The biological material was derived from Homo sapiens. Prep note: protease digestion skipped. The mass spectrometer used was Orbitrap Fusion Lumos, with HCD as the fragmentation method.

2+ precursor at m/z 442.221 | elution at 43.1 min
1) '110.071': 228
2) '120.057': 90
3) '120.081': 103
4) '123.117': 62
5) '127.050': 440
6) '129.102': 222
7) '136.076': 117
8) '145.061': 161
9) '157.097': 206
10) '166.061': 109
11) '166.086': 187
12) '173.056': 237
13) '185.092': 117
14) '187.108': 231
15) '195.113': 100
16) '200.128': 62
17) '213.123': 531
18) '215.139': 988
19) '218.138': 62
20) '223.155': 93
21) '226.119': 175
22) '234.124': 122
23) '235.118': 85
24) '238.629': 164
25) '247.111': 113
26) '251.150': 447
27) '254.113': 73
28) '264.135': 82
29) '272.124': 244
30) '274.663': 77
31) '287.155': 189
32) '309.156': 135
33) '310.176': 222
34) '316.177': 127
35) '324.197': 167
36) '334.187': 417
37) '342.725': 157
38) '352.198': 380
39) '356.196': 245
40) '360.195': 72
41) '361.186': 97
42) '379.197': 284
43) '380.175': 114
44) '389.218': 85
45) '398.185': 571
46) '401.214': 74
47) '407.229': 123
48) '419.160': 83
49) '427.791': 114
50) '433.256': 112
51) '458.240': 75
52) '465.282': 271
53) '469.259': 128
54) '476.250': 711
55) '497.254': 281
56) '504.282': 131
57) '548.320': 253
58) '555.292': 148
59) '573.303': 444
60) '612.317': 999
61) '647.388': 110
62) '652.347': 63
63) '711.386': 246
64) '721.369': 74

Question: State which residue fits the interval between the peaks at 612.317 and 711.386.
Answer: Observed 99.069, residue mass 99.068, matched to valine (V).

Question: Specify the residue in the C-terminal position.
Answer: Valine (V).

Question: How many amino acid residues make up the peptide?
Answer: Peptide length = 8 residues.

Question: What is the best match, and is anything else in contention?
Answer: GDVM[Oxidation]IHPV (0.99)

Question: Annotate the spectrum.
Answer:
ion	m/z
immonium H	110.071
a2	145.061
b2	173.056
y2	215.139
b3-H2O	254.113
b3	272.124
y6-CH4SO++	324.197
y3-H2O	334.187
y3	352.198
y6++	356.196
int(VM[Oxidation]I)	360.195
int(M[Oxidation]IH)	398.185
b4	419.160
y4	465.282
int(VM[Oxidation]IH)	497.254
y5-CH4SO	548.320
y5	612.317
y6-CH4SO	647.388
y6	711.386

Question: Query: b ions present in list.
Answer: b2, b3 and b4.

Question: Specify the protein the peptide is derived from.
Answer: Ribosome biogenesis protein BOP1 (BOP1, Q14137), residues 229 to 236.